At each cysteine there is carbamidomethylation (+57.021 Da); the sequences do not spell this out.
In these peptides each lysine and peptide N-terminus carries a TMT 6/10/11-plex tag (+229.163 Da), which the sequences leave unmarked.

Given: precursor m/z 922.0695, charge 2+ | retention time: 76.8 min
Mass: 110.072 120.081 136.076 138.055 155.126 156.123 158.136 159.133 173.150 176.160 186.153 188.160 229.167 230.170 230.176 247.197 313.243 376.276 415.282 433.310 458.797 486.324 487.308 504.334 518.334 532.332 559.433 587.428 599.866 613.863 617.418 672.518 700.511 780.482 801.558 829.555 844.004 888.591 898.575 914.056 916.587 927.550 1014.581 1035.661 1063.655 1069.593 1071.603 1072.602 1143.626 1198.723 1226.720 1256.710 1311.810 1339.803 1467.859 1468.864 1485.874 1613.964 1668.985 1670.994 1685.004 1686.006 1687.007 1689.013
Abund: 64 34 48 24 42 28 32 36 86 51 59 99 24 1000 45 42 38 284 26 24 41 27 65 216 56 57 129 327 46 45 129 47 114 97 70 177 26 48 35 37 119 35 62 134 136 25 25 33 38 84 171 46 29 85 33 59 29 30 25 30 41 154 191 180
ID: KLESFYIQK (99%)
PTMs: only the fixed ones
Monoisotopic mass: 1842.1224 Da
Matched intensity: 70%
Backbone bonds with an ion: 8 of 8
Protein: Beta-hexosaminidase subunit beta (HEXB, P07686)
Organism: Homo sapiens
Observed mass: 1842.124 Da
Residues the ladder does not order: none
Peaks accounted for:
imm(F) 120.08
imm(Y) 136.08
cleaved tag 230.17
y1 376.28
b4++ 458.80
y2-H2O 486.32
y2-NH3 487.31
y2 504.33
b5++ 532.33
a1 559.43
b1 587.43
b6++ 613.86
y3 617.42
a2 672.52
b2 700.51
y4 780.48
a3 801.56
b3 829.56
a4 888.59
b4-H2O 898.58
b4 916.59
y5 927.55
y6 1014.58
a5 1035.66
b5 1063.66
y7 1143.63
a6 1198.72
b6 1226.72
y8 1256.71
a7 1311.81
b7 1339.80
b8 1467.86

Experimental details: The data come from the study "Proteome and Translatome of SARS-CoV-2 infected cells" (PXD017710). The biological source of the sample is Homo sapiens. Sample details: run type: fraction series; material: cells; fraction: 7. The sample was digested using trypsin. Instrument used: Q Exactive HF. Fragmentation used: HCD.